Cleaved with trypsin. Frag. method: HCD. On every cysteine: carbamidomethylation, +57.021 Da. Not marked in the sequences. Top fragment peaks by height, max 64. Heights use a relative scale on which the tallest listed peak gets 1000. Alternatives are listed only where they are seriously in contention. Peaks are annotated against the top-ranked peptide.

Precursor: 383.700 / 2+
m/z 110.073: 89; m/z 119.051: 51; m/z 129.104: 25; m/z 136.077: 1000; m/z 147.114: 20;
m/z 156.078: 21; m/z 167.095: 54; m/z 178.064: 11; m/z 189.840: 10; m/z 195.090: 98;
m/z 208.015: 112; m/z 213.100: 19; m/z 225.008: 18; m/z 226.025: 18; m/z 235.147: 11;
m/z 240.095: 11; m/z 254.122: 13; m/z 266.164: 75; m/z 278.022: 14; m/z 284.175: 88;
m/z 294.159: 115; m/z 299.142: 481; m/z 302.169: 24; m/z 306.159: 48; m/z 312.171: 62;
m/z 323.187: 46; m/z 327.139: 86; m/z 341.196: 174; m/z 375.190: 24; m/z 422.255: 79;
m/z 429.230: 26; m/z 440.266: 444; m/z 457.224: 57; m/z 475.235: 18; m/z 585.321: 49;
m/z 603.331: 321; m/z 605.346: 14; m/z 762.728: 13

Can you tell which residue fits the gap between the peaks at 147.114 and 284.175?
The spacing of 137.061 matches histidine (H), whose residue mass is 137.059.

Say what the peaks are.
147.11 [y1] | 284.18 [y2] | 341.20 [y3] | 440.27 [y4] | 603.33 [y5] | 302.17 [y5(2+)] | 327.14 [b2] | 129.10 [y1-H2O] | 266.16 [y2-H2O] | 323.19 [y3-H2O] | 422.26 [y4-H2O] | 299.14 [a2] | 375.19 [p-NH3(2+)] | 167.10 [internal GH-CO] | 195.09 [internal GH] | 294.16 [internal VGH] | 457.22 [internal YVGH] | 110.07 [H immonium] | 136.08 [Y immonium]

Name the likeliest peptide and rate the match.
YYVGHK
Match confidence: 99%

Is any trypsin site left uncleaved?
No missed cleavages.

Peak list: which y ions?
y1, y2, y3, y4 and y5.

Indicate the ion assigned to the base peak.
At m/z 136.077: Y immonium, corresponding to the immonium ion of tyrosine.